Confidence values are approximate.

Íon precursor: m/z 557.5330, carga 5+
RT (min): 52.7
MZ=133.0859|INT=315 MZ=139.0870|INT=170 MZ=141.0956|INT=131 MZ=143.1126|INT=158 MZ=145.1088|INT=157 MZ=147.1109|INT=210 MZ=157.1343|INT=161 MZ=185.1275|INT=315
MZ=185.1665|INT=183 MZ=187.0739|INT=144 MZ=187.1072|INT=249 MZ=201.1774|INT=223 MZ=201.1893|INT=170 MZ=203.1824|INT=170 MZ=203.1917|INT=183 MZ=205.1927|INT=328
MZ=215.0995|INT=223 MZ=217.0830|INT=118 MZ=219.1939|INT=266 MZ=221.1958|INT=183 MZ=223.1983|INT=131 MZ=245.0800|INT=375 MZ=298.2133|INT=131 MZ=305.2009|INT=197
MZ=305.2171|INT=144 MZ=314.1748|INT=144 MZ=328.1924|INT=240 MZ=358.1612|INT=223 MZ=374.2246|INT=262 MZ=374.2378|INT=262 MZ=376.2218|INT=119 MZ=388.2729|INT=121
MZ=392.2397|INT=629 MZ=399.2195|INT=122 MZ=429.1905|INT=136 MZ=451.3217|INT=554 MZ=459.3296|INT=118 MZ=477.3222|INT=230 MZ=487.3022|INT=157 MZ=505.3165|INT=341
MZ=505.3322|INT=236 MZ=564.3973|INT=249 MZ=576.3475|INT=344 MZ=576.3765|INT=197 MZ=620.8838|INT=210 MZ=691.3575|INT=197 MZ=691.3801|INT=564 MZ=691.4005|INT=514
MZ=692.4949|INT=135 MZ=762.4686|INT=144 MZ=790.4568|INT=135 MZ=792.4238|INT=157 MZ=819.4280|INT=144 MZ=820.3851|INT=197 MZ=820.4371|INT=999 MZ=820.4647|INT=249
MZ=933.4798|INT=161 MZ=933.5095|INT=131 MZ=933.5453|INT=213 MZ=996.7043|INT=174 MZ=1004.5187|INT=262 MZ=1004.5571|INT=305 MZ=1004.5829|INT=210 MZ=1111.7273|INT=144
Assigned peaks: y1+ (451.32), y2+ (564.40), y3+ (996.70), y4+ (1111.73), y5++ (620.88), b1+ (392.24), b2+ (505.33), b3+ (576.38), b4+ (691.40), b5+ (820.44), b6+ (933.51), b7+ (1004.56), int(LAL) (298.21), int(DEL) (358.16), int(LEDK[+304.2054]) (790.46)
Rank 1: [+304.2054]-SLADELALVDVLEDK[+304.2054]LK[+304.2054] (0.99)
Molecular formula: C104[13C]21H215N28[15N]3O38
Calculated mass: 2782.6460 Da
Precursor mass error: -6.2 ppm
Intensity explained: 32%
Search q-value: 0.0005
Taxon: Felis catus
Order taken from the database: L8-L12

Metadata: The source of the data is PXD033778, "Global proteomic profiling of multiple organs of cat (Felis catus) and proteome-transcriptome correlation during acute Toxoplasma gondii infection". Taxonomy: Felis catus. Experimental condition: time: 7 days post-infection. Proteins were proteolysed with trypsin. The data come from TripleTOF 5600.